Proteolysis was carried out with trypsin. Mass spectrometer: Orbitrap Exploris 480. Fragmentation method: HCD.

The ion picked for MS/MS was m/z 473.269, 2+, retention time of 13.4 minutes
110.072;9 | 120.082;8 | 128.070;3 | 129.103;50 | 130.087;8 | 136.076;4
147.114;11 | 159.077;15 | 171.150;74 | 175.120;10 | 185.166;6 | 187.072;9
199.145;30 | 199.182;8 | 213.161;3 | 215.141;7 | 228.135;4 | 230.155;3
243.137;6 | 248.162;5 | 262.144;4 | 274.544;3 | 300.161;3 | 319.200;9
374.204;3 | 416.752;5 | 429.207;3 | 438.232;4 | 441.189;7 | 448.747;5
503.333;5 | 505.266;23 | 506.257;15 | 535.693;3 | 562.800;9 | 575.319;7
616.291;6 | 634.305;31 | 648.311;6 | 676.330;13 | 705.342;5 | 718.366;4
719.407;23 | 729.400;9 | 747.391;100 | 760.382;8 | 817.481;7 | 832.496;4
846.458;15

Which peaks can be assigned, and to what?
y1-H2O at 129.103; y1-NH3 at 130.087; y1 at 147.114; int. EG-CO at 159.077; a2 at 171.150; int. VL-CO at 185.166; int. EG at 187.072; b2 at 199.145; int. VL at 213.161; int. LE-CO at 215.141; y2-H2O at 230.155; int. LE at 243.137; y2 at 248.162; y3 at 319.200; y7^2 at 374.204; y5 at 505.266; y6-H2O at 616.291; y6 at 634.305; y7 at 747.391; y8 at 846.458

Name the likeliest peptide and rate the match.
#1 VVLEGEATK | 0.99